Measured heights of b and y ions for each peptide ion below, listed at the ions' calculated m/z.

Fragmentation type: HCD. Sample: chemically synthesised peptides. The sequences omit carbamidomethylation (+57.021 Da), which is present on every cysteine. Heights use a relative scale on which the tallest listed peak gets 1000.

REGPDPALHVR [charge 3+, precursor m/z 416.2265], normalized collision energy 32
m/z 175.12 int 130 ion y1 | m/z 206.13 int 100 ion y3++ | m/z 262.67 int 60 ion y4++ | m/z 274.19 int 100 ion y2 | m/z 278.13 int 20 ion b5++ | m/z 286.15 int 30 ion b2 | m/z 298.19 int 30 ion y5++ | m/z 326.66 int 30 ion b6++ |
m/z 343.17 int 240 ion b3 | m/z 346.71 int 210 ion y6++ | m/z 411.25 int 350 ion y3 | m/z 440.23 int 20 ion b4 | m/z 524.33 int 430 ion y4 | m/z 555.25 int 1000 ion b5 | m/z 595.37 int 330 ion y5 | m/z 652.30 int 20 ion b6 |
m/z 692.42 int 130 ion y6 | m/z 723.34 int 120 ion b7 | m/z 836.43 int 20 ion b8

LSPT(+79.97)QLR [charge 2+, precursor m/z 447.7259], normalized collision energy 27
m/z 175.12 int 40 ion y1 | m/z 201.12 int 140 ion b2 | m/z 288.20 int 30 ion y2 | m/z 347.67 int 1000 ion y5++ | m/z 391.18 int 120 ion y6++ | m/z 416.26 int 40 ion y3 | m/z 694.33 int 140 ion y5 | m/z 781.36 int 60 ion y6

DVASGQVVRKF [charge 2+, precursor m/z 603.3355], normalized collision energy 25
m/z 166.09 int 30 ion y1 | m/z 215.10 int 490 ion b2 | m/z 286.14 int 270 ion b3 | m/z 294.18 int 110 ion y2 | m/z 373.17 int 90 ion b4 | m/z 417.25 int 50 ion y7++ | m/z 430.19 int 20 ion b5 | m/z 450.28 int 180 ion y3 |
m/z 460.77 int 350 ion y8++ | m/z 496.29 int 1000 ion y9++ | m/z 520.80 int 50 ion b10++ | m/z 545.82 int 290 ion y10++ | m/z 549.35 int 190 ion y4 | m/z 558.25 int 50 ion b6 | m/z 648.42 int 170 ion y5 | m/z 657.32 int 100 ion b7 |
m/z 756.39 int 40 ion b8 | m/z 776.48 int 90 ion y6 | m/z 833.50 int 350 ion y7 | m/z 912.49 int 100 ion b9 | m/z 920.53 int 440 ion y8 | m/z 991.57 int 440 ion y9 | m/z 1040.58 int 20 ion b10

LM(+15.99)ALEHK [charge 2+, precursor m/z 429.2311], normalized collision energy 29
m/z 147.11 int 220 ion y1 | m/z 261.13 int 220 ion b2 | m/z 284.17 int 440 ion y2 | m/z 332.16 int 150 ion b3 | m/z 372.69 int 240 ion y6++ | m/z 413.21 int 110 ion y3 | m/z 526.30 int 160 ion y4 | m/z 574.29 int 10 ion b5 |
m/z 597.34 int 1000 ion y5 | m/z 711.35 int 20 ion b6 | m/z 744.37 int 360 ion y6

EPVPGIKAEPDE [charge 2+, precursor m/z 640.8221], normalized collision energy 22
m/z 148.06 int 60 ion y1 | m/z 227.10 int 20 ion b2 | m/z 263.09 int 10 ion y2 | m/z 326.17 int 110 ion b3 | m/z 360.14 int 470 ion y3 | m/z 478.24 int 1000 ion y9++ | m/z 489.18 int 20 ion y4 | m/z 527.77 int 150 ion y10++ |
m/z 560.22 int 10 ion y5 | m/z 567.30 int 20 ion b11++ | m/z 688.31 int 150 ion y6 | m/z 801.40 int 30 ion y7 | m/z 858.42 int 50 ion y8 | m/z 921.50 int 40 ion b9 | m/z 955.47 int 730 ion y9 | m/z 1054.54 int 30 ion y10

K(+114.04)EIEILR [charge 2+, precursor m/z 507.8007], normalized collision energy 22
m/z 175.12 int 200 ion y1 | m/z 288.20 int 240 ion y2 | m/z 372.19 int 480 ion b2 | m/z 401.29 int 180 ion y3 | m/z 485.27 int 320 ion b3 | m/z 530.33 int 340 ion y4 | m/z 614.31 int 110 ion b4 | m/z 643.41 int 1000 ion y5 |
m/z 727.40 int 220 ion b5 | m/z 772.46 int 260 ion y6 | m/z 840.48 int 210 ion b6

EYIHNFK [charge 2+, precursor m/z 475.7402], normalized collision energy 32
m/z 147.11 int 240 ion y1 | m/z 273.15 int 310 ion y4++ | m/z 293.11 int 260 ion b2 | m/z 294.18 int 200 ion y2 | m/z 329.69 int 210 ion y5++ | m/z 408.22 int 620 ion y3 | m/z 411.22 int 110 ion y6++ | m/z 545.28 int 1000 ion y4 |
m/z 657.30 int 50 ion b5 | m/z 658.37 int 520 ion y5 | m/z 804.37 int 40 ion b6 | m/z 821.43 int 80 ion y6

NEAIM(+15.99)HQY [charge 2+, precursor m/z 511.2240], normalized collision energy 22
m/z 182.08 int 50 ion y1 | m/z 244.09 int 690 ion b2 | m/z 310.14 int 20 ion y2 | m/z 315.13 int 330 ion b3 | m/z 354.16 int 30 ion y5++ | m/z 389.68 int 40 ion y6++ | m/z 420.69 int 100 ion b7++ | m/z 428.21 int 100 ion b4 |
m/z 447.20 int 130 ion y3 | m/z 454.20 int 70 ion y7++ | m/z 575.25 int 30 ion b5 | m/z 594.23 int 370 ion y4 | m/z 707.32 int 410 ion y5 | m/z 712.31 int 30 ion b6 | m/z 778.36 int 1000 ion y6 | m/z 840.37 int 30 ion b7 |
m/z 907.40 int 30 ion y7

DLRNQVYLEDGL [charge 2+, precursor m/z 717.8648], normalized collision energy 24
m/z 132.10 int 210 ion y1 | m/z 189.12 int 280 ion y2 | m/z 229.12 int 30 ion b2 | m/z 304.15 int 420 ion y3 | m/z 363.70 int 50 ion b6++ | m/z 385.22 int 70 ion b3 | m/z 433.19 int 370 ion y4 | m/z 445.23 int 160 ion b7++ |
m/z 499.26 int 50 ion b4 | m/z 501.77 int 250 ion b8++ | m/z 546.28 int 360 ion y5 | m/z 566.29 int 130 ion b9++ | m/z 623.81 int 140 ion b10++ | m/z 627.32 int 160 ion b5 | m/z 652.32 int 250 ion b11++ | m/z 660.35 int 40 ion y11++ |
m/z 709.34 int 550 ion y6 | m/z 726.39 int 1000 ion b6 | m/z 808.41 int 50 ion y7 | m/z 889.45 int 880 ion b7 | m/z 1002.54 int 860 ion b8 | m/z 1131.58 int 520 ion b9 | m/z 1246.61 int 160 ion b10 | m/z 1303.63 int 90 ion b11

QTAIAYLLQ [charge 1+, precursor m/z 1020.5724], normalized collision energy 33
m/z 147.08 int 428 ion y1 | m/z 230.11 int 877 ion b2 | m/z 260.16 int 979 ion y2 | m/z 301.15 int 1000 ion b3 | m/z 373.24 int 143 ion y3 | m/z 414.23 int 673 ion b4 | m/z 485.27 int 816 ion b5 | m/z 536.31 int 286 ion y4 |
m/z 648.34 int 857 ion b6 | m/z 761.42 int 408 ion b7

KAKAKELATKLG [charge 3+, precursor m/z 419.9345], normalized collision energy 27
m/z 189.12 int 320 ion y2 | m/z 200.14 int 160 ion b2 | m/z 264.19 int 120 ion b5++ | m/z 301.70 int 80 ion y6++ | m/z 317.22 int 160 ion y3 | m/z 328.23 int 80 ion b3 | m/z 328.71 int 240 ion b6++ | m/z 385.25 int 240 ion b7++ |
m/z 399.27 int 120 ion b4 | m/z 418.27 int 320 ion y4 | m/z 420.77 int 120 ion b8++ | m/z 465.78 int 80 ion y9++ | m/z 471.29 int 280 ion b9++ | m/z 489.30 int 640 ion y5 | m/z 527.37 int 240 ion b5 | m/z 529.83 int 320 ion y10++ |
m/z 535.34 int 440 ion b10++ | m/z 565.35 int 1000 ion y11++ | m/z 602.39 int 360 ion y6 | m/z 656.41 int 120 ion b6 | m/z 731.43 int 120 ion y7 | m/z 840.53 int 40 ion b8 | m/z 930.56 int 40 ion y9 | m/z 941.58 int 120 ion b9

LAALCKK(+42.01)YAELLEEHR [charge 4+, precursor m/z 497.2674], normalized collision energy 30
m/z 156.59 int 20 ion y2++ | m/z 175.12 int 150 ion y1 | m/z 185.13 int 650 ion b2 | m/z 221.11 int 10 ion y3++ | m/z 256.17 int 190 ion b3 | m/z 285.64 int 60 ion y4++ | m/z 312.18 int 290 ion y2 | m/z 342.18 int 220 ion y5++ |
m/z 398.72 int 160 ion y6++ | m/z 441.22 int 360 ion y3 | m/z 463.24 int 60 ion y7++ | m/z 486.60 int 10 ion y11+++ | m/z 498.76 int 90 ion y8++ | m/z 531.29 int 20 ion b9++ | m/z 539.94 int 160 ion y12+++ | m/z 570.26 int 1000 ion y4 |
m/z 577.63 int 210 ion y13+++ | m/z 580.29 int 60 ion y9++ | m/z 595.82 int 100 ion b10++ | m/z 601.31 int 470 ion y14+++ | m/z 624.99 int 320 ion y15+++ | m/z 652.36 int 10 ion b11++ | m/z 665.34 int 80 ion y10++ | m/z 683.35 int 880 ion y5 |
m/z 729.39 int 190 ion y11++ | m/z 796.43 int 330 ion y6 | m/z 809.41 int 390 ion y12++ | m/z 827.48 int 20 ion b7 | m/z 865.95 int 110 ion y13++ | m/z 925.47 int 200 ion y7 | m/z 996.51 int 130 ion y8 | m/z 1159.57 int 70 ion y9 |
m/z 1190.62 int 70 ion b10 | m/z 1329.68 int 20 ion y10